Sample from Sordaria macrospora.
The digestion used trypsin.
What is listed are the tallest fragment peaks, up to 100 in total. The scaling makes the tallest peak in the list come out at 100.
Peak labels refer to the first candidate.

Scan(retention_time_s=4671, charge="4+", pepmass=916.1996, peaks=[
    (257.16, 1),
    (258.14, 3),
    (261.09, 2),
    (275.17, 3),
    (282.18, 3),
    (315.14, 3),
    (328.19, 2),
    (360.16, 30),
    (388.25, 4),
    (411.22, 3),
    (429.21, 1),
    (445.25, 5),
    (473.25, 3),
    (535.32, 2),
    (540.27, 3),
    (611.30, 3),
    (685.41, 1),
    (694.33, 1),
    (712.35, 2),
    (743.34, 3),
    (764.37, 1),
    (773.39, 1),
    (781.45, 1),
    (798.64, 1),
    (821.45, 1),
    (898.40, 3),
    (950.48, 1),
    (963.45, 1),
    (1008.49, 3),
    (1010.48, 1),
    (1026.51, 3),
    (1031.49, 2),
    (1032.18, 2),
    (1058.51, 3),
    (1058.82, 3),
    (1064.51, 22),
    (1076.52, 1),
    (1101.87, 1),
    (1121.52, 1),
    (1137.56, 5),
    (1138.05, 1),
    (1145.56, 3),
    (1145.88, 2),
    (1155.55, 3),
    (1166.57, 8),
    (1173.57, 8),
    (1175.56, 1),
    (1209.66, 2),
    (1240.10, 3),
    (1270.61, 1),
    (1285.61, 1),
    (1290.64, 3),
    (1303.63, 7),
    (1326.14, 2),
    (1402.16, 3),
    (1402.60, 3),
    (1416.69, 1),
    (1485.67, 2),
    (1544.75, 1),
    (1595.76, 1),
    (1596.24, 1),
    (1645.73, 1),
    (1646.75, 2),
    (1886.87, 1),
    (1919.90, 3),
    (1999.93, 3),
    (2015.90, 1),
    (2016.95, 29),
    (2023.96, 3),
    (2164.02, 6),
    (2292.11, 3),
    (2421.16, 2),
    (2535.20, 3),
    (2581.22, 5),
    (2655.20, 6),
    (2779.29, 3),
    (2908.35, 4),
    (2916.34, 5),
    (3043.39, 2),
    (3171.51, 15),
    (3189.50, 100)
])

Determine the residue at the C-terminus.
K, lysine.

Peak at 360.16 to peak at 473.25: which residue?
The interval measures 113.09 and matches leucine or isoleucine (L/I), residue mass 113.08.

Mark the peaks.
y2 at 275.17; y3 at 388.25; y4 at 535.32; y7 at 821.45; y7 2+ at 411.22; y8 at 950.48; y10 at 1166.57; y11 at 1303.63; y12 at 1416.69; y13 at 1544.75; y16 at 1919.90; y17 at 2016.95; y18 at 2164.02; y19 at 2292.11; y20 at 2421.16; y24 at 2779.29; y25 at 2908.35; y27 3+ at 1031.49; y28 at 3189.50; b3 at 360.16; b4 at 473.25; y2-NH3 at 258.14; y11-H2O at 1285.61; y13-NH3 2+ at 764.37; y17-NH3 at 1999.93; y19-H2O 2+ at 1137.56; y19-NH3 2+ at 1138.05; y28-H2O at 3171.51; b22-NH3 2+ at 1240.10; b23-NH3 2+ at 1290.64; a4 at 445.25; int(EM) at 261.09; int(IPA) at 282.18; int(PALEE) at 540.27; int(PALEEA) at 611.30

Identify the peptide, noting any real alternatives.
VEMIPALEEATGEKFPPYDQLHTDETNAFLQK (confidence 0.99)

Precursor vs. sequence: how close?
A theoretical m/z of 916.1987 puts the error at +1.0 ppm.

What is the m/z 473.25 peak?
The m/z 473.25 peak is b4, meaning the first 4 residues (VEMI), charge 1+.

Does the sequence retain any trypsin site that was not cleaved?
The missed-cleavage count is 1, with no cut after K14.

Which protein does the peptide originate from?
lysine--tRNA ligase (SMACR_01083, A0A8S8ZWU0), residues 410 to 441.